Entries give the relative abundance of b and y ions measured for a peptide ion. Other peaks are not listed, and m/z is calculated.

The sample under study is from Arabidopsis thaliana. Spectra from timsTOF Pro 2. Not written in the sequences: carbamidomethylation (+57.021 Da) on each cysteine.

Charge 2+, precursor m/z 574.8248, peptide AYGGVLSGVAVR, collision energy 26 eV
<peaks>
	235.108=100 <b_2>
	444.293=43 <y_4>
	501.314=67 <y_5>
	561.303=49 <b_6>
	588.346=69 <y_6>
	648.335=43 <b_7>
	701.430=53 <y_7>
	705.357=38 <b_8>
	800.499=90 <y_8>
	857.520=61 <y_9>
	914.542=57 <y_10>
</peaks>

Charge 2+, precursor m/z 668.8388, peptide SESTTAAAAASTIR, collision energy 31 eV
<peaks>
	288.203=36 <y_2>
	304.114=100 <b_3>
	389.251=43 <y_3>
	476.283=65 <y_4>
	506.209=47 <b_5>
	547.320=52 <y_5>
	577.246=32 <b_6>
	618.357=70 <y_6>
	648.284=56 <b_7>
	689.394=50 <y_7>
	760.431=49 <y_8>
	831.468=53 <y_9>
	861.395=62 <b_10>
	932.516=27 <y_10>
	1033.564=5 <y_11>
	1120.596=30 <y_12>
</peaks>

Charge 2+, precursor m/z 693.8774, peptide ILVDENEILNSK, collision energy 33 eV
<peaks>
	348.188=100 <y_3>
	441.271=51 <b_4>
	703.398=41 <y_6>
	817.441=43 <y_7>
	946.484=63 <y_8>
	1061.511=68 <y_9>
	1160.579=66 <y_10>
</peaks>

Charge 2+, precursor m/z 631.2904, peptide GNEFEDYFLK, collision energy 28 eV
<peaks>
	260.197=56 <y_2>
	301.114=57 <b_3>
	407.265=24 <y_3>
	577.225=40 <b_5>
	685.356=41 <y_5>
	814.398=100 <y_6>
	961.467=51 <y_7>
	1090.509=32 <y_8>
</peaks>

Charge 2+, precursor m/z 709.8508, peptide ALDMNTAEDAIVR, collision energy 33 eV
<peaks>
	300.155=100 <b_3>
	387.271=45 <y_3>
	431.196=48 <b_4>
	458.309=32 <y_4>
	573.336=53 <y_5>
	702.378=58 <y_6>
	773.415=66 <y_7>
	874.463=72 <y_8>
	988.506=52 <y_9>
	1234.573=39 <y_11>
</peaks>

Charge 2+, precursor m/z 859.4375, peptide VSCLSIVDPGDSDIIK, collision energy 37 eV
<peaks>
	347.138=63 <b_3>
	460.222=56 <b_4>
	547.254=50 <b_5>
	660.339=49 <b_6>
	759.407=54 <b_7>
	844.441=100 <y_8>
	874.434=62 <b_8>
	959.468=57 <y_9>
	1058.536=33 <y_10>
	1143.535=33 <b_11>
	1171.620=19 <y_11>
	1258.652=33 <y_12>
	1371.737=33 <y_13>
</peaks>

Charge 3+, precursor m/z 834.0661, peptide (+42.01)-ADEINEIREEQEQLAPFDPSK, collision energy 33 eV
<peaks>
	331.198=86 <y_3>
	358.124=71 <b_3>
	446.225=94 <y_4>
	471.209=69 <b_4>
	593.293=16 <y_5>
	630.317=84 <y_11++>
	685.315=75 <b_11++>
	690.346=56 <y_6>
	714.294=57 <b_6>
	749.836=78 <b_12++>
	761.383=24 <y_7>
	827.378=14 <b_7>
	837.410=72 <y_14++>
	870.408=100 <b_14++>
	874.467=51 <y_8>
	893.952=67 <y_15++>
	905.926=47 <b_15++>
	958.473=63 <y_16++>
	1015.495=63 <y_17++>
	1112.522=48 <b_9>
	1131.568=55 <y_10>
	1241.564=71 <b_10>
</peaks>

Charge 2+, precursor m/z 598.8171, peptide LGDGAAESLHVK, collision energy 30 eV
<peaks>
	286.140=72 <b_3>
	343.161=72 <b_4>
	383.240=44 <y_3>
	414.198=61 <b_5>
	583.356=100 <y_5>
	712.399=71 <y_6>
	783.436=38 <y_7>
	854.473=53 <y_8>
	911.495=38 <y_9>
	1026.521=30 <y_10>
	1050.521=33 <b_11>
	1083.543=47 <y_11>
</peaks>